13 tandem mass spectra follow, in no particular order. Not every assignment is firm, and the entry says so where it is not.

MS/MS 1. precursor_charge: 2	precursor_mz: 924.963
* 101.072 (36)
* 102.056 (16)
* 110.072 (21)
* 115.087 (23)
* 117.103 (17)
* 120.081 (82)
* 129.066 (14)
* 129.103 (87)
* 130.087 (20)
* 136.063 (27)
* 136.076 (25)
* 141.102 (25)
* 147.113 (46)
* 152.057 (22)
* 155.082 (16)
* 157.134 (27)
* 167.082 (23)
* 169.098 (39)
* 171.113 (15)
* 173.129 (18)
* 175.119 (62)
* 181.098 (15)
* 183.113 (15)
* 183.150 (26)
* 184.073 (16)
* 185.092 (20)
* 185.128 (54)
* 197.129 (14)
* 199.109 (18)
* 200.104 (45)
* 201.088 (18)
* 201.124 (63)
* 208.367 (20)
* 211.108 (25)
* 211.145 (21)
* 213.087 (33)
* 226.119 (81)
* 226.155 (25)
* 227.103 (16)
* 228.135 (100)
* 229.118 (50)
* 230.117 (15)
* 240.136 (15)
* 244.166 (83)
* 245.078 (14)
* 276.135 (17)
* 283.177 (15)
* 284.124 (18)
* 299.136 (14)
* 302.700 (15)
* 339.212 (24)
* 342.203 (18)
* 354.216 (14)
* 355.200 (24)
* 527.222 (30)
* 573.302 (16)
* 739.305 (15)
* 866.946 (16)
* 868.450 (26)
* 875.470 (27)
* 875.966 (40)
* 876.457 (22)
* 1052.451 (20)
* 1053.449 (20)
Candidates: no reliable match

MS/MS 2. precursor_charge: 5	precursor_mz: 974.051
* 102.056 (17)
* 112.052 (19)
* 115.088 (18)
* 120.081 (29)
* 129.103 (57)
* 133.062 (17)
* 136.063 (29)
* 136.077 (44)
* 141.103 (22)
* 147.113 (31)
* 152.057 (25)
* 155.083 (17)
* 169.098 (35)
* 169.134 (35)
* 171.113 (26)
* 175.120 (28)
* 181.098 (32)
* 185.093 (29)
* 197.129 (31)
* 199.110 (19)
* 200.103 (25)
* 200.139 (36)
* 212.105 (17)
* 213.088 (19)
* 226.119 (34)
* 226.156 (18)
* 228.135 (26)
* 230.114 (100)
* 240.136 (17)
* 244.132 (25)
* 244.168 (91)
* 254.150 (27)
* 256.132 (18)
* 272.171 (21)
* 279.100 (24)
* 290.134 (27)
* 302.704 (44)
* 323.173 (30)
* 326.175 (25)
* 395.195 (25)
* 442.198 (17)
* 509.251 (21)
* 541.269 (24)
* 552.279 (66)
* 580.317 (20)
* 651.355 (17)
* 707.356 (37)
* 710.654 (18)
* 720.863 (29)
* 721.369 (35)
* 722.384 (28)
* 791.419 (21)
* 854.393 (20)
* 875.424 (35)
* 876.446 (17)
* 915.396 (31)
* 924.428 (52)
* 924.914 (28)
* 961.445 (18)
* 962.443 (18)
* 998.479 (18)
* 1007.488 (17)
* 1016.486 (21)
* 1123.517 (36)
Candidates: unidentified

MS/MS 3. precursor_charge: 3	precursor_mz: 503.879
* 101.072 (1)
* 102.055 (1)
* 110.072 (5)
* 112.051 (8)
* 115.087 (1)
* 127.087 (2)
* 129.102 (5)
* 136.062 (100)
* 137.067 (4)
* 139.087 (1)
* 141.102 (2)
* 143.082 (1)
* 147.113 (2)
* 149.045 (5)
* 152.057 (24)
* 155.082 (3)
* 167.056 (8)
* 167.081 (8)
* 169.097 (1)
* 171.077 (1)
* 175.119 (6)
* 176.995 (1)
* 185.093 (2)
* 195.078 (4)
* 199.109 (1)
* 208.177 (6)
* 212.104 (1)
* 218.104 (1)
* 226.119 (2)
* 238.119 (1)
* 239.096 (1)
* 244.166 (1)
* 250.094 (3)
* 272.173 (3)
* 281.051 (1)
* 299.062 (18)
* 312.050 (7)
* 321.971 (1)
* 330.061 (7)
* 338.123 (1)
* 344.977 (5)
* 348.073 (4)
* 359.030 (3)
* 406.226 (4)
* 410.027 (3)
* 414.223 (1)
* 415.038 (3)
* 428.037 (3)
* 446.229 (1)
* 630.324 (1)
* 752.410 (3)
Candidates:
#1 APS(ph)TSEGTAGHGTEK (confidence 15%)
#2 APSTS(ph)EGTAGHGTEK (confidence 10%)
#3 APSTSEGTAGHGT(ph)EK (confidence 5%)
#4 APSTSEGT(ph)AGHGTEK (confidence 5%)
Explained peaks (top candidate):
m/z 110.072: H immonium
m/z 129.102: y1-H2O
m/z 141.102: a2
m/z 147.113: y1
m/z 102.055: E immonium
m/z 238.119: b3-H3PO4
m/z 169.097: b2

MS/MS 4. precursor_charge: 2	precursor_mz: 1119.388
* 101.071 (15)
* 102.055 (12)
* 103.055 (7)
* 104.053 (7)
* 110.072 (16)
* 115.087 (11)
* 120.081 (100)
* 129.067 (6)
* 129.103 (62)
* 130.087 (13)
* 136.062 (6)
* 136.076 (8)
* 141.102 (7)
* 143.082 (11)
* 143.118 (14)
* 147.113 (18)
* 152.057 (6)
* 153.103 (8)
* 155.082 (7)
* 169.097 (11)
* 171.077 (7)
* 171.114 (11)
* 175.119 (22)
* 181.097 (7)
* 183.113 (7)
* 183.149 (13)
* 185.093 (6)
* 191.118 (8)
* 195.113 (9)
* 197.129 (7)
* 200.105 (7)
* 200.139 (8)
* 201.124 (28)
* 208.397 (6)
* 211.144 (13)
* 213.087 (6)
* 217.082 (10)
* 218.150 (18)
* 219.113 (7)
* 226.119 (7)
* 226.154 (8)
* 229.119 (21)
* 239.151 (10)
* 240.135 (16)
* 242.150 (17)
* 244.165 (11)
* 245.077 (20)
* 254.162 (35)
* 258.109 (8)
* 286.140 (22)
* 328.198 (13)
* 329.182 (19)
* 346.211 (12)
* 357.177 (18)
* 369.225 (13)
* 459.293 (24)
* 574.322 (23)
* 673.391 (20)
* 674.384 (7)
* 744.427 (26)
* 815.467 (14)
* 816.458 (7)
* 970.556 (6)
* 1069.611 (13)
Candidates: none found

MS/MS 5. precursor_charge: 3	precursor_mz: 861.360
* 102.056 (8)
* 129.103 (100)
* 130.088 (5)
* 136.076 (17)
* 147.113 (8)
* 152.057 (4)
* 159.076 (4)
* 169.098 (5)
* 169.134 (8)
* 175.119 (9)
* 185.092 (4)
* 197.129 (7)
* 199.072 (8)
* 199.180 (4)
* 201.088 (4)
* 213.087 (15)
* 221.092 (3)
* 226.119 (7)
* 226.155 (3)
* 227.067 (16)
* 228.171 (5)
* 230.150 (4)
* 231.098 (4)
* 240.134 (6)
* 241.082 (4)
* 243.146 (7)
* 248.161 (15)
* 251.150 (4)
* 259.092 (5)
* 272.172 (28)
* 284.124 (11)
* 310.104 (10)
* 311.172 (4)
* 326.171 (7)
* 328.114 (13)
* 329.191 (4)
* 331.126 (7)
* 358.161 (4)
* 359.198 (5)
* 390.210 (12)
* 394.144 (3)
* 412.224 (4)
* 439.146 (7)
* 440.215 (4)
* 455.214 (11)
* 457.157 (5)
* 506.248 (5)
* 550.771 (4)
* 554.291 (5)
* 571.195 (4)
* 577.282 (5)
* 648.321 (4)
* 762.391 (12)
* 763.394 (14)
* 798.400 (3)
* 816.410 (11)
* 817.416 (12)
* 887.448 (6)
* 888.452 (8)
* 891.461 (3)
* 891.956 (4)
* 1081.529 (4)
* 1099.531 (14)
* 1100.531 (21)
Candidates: no reliable match

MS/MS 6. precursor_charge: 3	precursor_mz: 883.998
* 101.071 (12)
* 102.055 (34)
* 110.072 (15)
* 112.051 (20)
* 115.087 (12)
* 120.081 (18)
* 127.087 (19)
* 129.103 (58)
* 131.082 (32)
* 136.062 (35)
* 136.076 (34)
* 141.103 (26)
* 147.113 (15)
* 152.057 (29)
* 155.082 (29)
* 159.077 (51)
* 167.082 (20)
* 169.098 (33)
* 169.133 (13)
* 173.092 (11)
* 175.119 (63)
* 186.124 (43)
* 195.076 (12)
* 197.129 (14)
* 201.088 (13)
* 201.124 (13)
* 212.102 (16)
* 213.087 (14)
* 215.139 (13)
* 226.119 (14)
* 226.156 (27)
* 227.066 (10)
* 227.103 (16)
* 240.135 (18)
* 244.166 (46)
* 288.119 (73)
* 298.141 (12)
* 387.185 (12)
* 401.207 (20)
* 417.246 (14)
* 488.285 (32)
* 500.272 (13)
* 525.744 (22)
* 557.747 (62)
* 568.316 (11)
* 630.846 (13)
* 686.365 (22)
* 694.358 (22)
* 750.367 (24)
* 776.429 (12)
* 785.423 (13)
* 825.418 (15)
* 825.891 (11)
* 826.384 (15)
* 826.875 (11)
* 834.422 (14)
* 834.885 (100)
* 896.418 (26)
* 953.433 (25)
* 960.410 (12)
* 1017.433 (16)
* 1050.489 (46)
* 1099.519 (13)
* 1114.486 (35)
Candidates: no peptide assigned

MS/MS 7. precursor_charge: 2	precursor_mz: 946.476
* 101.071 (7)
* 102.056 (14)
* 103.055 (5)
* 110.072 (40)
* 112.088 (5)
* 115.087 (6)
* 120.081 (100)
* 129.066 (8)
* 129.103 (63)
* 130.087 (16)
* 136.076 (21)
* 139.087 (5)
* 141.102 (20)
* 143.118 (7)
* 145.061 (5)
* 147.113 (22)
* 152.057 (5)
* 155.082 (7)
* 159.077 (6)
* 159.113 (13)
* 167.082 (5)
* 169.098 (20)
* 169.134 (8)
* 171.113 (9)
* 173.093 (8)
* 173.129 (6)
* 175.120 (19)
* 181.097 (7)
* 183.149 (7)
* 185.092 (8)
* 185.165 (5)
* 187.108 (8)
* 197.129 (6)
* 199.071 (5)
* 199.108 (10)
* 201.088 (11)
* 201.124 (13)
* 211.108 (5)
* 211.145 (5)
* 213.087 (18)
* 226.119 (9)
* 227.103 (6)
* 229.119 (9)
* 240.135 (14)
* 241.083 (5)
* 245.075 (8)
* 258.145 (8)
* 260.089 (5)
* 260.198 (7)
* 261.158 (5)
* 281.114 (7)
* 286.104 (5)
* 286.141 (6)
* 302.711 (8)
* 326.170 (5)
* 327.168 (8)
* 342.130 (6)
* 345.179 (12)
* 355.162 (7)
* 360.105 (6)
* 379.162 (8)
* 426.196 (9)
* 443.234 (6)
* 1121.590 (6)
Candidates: unassigned

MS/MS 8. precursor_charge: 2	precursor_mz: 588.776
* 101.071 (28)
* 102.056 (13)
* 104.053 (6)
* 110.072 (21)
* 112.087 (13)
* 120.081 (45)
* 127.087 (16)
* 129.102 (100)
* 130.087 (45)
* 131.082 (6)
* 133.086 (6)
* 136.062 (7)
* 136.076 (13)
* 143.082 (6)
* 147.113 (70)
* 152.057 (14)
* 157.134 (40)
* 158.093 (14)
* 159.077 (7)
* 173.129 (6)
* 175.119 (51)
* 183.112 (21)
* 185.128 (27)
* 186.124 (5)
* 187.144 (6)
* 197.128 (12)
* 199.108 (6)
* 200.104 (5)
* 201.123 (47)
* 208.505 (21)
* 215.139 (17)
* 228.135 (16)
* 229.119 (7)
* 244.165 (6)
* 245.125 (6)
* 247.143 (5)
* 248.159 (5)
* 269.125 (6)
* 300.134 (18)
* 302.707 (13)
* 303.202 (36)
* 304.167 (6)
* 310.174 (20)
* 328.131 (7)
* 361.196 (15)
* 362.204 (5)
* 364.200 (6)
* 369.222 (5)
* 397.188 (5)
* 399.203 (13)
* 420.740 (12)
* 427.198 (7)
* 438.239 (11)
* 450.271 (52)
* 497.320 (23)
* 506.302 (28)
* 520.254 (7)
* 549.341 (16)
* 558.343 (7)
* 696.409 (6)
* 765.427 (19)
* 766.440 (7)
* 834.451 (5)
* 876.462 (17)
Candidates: no reliable match

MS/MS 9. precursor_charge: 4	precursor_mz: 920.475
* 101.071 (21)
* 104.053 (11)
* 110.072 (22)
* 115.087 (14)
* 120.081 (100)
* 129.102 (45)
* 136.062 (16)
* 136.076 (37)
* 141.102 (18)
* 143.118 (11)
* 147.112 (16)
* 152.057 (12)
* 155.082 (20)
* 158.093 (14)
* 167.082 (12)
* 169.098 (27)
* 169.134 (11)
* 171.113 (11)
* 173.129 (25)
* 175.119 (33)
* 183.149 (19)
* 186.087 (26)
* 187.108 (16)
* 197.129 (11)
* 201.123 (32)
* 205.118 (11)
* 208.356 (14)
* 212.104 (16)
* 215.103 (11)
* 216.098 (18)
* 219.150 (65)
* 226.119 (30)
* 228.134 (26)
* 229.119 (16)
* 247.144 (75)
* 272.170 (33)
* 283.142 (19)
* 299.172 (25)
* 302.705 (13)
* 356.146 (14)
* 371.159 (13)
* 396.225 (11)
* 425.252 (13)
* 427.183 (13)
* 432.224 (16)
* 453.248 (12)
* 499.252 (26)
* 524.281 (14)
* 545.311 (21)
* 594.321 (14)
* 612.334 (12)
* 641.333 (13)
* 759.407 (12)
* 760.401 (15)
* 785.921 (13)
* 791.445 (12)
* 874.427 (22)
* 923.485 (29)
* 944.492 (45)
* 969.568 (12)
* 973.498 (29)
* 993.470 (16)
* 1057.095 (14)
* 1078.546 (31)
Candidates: unassigned

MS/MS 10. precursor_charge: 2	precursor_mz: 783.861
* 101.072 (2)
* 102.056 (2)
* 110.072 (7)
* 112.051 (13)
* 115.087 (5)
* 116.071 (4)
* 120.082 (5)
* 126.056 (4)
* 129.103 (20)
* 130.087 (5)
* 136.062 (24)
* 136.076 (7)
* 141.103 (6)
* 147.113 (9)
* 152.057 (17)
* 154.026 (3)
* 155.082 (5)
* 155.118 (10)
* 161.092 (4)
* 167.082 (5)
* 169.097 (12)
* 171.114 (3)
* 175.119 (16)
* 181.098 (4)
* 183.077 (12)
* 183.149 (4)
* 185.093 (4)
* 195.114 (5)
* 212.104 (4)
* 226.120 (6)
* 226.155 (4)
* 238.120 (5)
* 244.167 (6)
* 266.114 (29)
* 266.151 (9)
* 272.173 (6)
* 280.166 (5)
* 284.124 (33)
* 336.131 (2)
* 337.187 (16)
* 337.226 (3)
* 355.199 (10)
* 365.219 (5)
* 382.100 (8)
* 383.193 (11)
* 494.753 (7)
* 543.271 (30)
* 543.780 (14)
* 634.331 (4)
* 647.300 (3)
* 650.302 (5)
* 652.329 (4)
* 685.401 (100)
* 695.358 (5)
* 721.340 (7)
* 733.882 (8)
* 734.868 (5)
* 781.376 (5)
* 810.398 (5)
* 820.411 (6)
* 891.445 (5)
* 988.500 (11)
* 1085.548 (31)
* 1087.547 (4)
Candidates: none found

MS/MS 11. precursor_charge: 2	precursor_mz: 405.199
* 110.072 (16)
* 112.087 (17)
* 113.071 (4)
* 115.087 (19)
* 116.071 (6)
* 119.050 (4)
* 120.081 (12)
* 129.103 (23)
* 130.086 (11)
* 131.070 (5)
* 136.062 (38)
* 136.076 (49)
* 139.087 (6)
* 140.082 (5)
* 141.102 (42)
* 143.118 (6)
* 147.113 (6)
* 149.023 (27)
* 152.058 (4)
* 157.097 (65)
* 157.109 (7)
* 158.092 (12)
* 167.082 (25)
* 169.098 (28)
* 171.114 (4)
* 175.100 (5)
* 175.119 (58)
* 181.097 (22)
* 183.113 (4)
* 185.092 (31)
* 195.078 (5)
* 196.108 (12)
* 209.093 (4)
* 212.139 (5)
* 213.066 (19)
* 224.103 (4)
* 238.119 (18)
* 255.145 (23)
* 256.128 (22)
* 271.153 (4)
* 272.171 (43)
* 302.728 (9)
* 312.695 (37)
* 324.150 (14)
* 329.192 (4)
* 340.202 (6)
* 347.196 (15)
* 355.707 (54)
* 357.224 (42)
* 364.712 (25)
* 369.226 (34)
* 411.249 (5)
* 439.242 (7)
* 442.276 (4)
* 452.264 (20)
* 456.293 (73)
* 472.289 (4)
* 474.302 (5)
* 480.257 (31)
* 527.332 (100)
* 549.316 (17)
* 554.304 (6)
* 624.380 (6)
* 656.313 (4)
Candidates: none found

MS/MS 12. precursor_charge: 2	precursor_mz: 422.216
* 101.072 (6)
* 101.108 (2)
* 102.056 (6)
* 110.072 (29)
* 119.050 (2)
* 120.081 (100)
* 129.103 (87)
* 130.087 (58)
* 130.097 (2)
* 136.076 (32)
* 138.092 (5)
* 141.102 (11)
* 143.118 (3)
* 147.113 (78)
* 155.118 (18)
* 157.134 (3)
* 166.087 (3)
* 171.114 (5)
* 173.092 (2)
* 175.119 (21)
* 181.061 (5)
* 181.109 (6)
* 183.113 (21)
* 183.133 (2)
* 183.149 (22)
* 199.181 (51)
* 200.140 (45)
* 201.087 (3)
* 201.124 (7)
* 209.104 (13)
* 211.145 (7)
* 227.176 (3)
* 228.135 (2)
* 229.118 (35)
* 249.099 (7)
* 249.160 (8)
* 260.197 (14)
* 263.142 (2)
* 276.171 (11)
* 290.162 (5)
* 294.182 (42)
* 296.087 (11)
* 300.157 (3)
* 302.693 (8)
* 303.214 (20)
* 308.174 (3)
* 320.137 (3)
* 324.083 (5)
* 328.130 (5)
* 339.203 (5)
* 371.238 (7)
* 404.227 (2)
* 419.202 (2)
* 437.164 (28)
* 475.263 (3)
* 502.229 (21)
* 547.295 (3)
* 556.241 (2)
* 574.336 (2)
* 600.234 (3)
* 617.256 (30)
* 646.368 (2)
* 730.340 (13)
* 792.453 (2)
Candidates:
#1 LDAAYYK (confidence 30%)
Explained peaks:
m/z 129.103: y1-H2O
m/z 147.113: y1
m/z 130.087: y1-NH3
m/z 229.118: b2
m/z 136.076: Y immonium
m/z 730.340: y6
m/z 201.124: a2
m/z 300.157: b3
m/z 101.108: K immonium

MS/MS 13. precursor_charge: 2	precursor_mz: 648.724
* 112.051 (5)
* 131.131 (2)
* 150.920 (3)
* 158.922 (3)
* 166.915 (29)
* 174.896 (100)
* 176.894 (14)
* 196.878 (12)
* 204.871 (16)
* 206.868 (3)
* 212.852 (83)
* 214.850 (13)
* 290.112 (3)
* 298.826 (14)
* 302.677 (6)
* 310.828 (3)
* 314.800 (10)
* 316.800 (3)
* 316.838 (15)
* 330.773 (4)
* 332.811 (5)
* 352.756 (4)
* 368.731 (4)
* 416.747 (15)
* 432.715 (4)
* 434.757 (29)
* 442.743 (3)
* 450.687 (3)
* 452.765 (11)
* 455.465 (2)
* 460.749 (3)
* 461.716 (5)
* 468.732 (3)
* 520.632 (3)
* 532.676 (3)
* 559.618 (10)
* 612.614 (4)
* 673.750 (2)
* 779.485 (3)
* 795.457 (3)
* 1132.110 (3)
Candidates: unassigned

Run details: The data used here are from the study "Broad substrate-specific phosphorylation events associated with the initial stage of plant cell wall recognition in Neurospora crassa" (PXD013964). Taxon: Neurospora crassa. The peptides come from proteins digested with trypsin. These spectra were measured on Q Exactive.